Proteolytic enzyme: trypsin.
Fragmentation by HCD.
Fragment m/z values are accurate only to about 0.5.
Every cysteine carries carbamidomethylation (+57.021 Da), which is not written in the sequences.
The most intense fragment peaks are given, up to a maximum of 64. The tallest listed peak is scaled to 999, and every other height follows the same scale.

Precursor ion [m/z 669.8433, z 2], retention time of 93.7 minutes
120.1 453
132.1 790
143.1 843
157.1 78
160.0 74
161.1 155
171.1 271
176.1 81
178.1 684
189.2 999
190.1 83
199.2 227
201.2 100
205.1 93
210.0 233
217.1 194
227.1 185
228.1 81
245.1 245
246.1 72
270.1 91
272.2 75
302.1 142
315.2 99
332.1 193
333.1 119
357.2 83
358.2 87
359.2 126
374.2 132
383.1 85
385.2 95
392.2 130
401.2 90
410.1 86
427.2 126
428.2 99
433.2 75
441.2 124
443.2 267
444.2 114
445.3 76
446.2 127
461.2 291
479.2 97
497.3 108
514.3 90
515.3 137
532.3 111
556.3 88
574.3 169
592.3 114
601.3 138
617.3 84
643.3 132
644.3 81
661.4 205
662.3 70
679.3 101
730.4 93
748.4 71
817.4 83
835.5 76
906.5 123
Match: EDFSLSSSALIGL
Estimated confidence: very high, 99%
Modifications: none
Matched intensity: 41%
Cleavages seen: 8 of 12
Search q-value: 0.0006
Neutral mass: 1337.672 Da
Specificity: one end was not made by the enzyme
Stretches of unproven order: E1-D2, S7-L10
Annotation:
120.1 453 immonium F
132.1 790 y1
143.1 843 unknown
157.1 78 unknown
160.0 74 unknown
161.1 155 unknown
171.1 271 y2-18
176.1 81 unknown
178.1 684 unknown
189.2 999 y2
190.1 83 unknown
199.2 227 unknown
201.2 100 unknown
205.1 93 unknown
210.0 233 unknown
217.1 194 a2
227.1 185 b2-18
228.1 81 unknown
245.1 245 b2
246.1 72 unknown
270.1 91 unknown
272.2 75 unknown
302.1 142 y3
315.2 99 unknown
332.1 193 unknown
333.1 119 unknown
357.2 83 unknown
358.2 87 unknown
359.2 126 unknown
374.2 132 b3-18
383.1 85 unknown
385.2 95 unknown
392.2 130 b3
401.2 90 unknown
410.1 86 unknown
427.2 126 unknown
428.2 99 unknown
433.2 75 unknown
441.2 124 unknown
443.2 267 unknown
444.2 114 unknown
445.3 76 unknown
446.2 127 unknown
461.2 291 b4-18
479.2 97 b4
497.3 108 unknown
514.3 90 unknown
515.3 137 unknown
532.3 111 unknown
556.3 88 unknown
574.3 169 b5-18
592.3 114 b5
601.3 138 unknown
617.3 84 unknown
643.3 132 unknown
644.3 81 unknown
661.4 205 unknown
662.3 70 unknown
679.3 101 b6
730.4 93 unknown
748.4 71 b7-18
817.4 83 unknown
835.5 76 b8-18
906.5 123 b9-18